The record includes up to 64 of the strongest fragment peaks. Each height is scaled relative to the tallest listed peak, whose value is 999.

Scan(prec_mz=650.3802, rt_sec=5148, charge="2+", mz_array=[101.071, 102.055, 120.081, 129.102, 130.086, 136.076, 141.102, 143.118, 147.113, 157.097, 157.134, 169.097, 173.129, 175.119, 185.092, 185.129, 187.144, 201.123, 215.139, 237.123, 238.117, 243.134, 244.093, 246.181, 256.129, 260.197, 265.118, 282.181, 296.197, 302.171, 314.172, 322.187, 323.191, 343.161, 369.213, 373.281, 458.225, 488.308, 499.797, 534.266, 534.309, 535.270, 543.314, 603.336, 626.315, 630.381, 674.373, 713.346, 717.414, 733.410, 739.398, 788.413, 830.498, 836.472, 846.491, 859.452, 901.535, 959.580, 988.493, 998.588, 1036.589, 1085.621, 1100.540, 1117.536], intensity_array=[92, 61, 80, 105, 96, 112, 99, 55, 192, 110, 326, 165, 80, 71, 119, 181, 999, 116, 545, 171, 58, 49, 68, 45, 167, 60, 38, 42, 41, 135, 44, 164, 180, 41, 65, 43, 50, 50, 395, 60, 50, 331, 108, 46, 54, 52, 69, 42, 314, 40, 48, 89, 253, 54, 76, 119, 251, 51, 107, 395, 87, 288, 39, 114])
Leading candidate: TLSPALSQELLK (99%)
Mods: none | Theoretical neutral mass: 1298.7446 Da | Matched intensity: 71% | Bonds covered: 9 of 11 | Protein: Involucrin (IVL, P07476) | Position in protein: 10-21 | Species: Homo sapiens | Measured neutral mass: 1298.746 Da | Residues whose order the peaks leave open: T1-L2, Q8-E9
Peaks accounted for:
101.071,imm(Q)
102.055,imm(E)
129.102,y1-H2O
130.086,y1-NH3
141.102,int. PA-CO
147.113,y1
157.097,int. SP-CO
157.134,int. AL-CO
169.097,int. PA
173.129,int. LS-CO
185.092,int. SP
185.129,int. AL
187.144,a2
201.123,int. LS
215.139,b2
238.117,int. SPA-H2O
243.134,int. EL
256.129,int. SPA
260.197,y2
282.181,int. PAL
302.171,b3
369.213,int. LSPA
373.281,y3
458.225,int. LSQE
499.797,y9^2
534.309,y10-H2O^2
543.314,y10^2
626.315,int. PALSQE
630.381,y5
717.414,y6
830.498,y7
901.535,y8
998.588,y9
1085.621,y10

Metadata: Taxon: Homo sapiens. Conditions of this sample: material: saliva; clinical group: healthy; fraction: 6. Fragmented by HCD.